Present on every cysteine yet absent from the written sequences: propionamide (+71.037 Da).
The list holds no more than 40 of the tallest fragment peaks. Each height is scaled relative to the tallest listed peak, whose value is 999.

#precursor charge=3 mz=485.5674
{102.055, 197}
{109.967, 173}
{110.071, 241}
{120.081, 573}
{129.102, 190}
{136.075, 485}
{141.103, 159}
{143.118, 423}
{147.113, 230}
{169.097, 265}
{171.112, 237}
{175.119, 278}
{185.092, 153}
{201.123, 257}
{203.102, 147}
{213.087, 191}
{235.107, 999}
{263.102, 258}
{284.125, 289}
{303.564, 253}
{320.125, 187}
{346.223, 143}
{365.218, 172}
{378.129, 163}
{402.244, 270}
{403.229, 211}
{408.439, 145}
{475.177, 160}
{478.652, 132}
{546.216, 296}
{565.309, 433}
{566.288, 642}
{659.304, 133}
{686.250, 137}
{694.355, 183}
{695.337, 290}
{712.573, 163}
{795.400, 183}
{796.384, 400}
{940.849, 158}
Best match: DFDPALTEYVQ(deam)R, 60%; alternatively DFDPALTEYVQR with an M+1 precursor, 35%
A deamidated peptide is hard to tell from a heavier isotope of the unmodified one.
Measured neutral mass: 1453.680 Da
Ions assigned, assuming the first: {"immonium E": 102.055, "immonium F": 120.081, "immonium Y": 136.075, "int(PA-CO)": 141.103, "int(PA)": 169.097, "y(1)": 175.119, "int(DP-CO)": 185.092, "int(DP)": 213.087, "a(2)": 235.107, "b(2)": 263.102, "int(DPA)": 284.125, "b(3)": 378.129, "y(3)": 403.229, "b(4)": 475.177, "b(5)": 546.216, "y(4)": 566.288, "b(6)": 659.304, "y(5)": 695.337, "y(6)": 796.384}

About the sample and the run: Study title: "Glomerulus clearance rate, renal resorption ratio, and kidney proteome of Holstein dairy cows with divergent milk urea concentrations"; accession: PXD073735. The sample is from Bos taurus. Recorded for this sample: strain: German Holstein; material: kidney cortex and medulla; medium: total mixed ration, 15% crude protein. The enzyme used for digestion was trypsin. The peptides were measured on Q Exactive HF.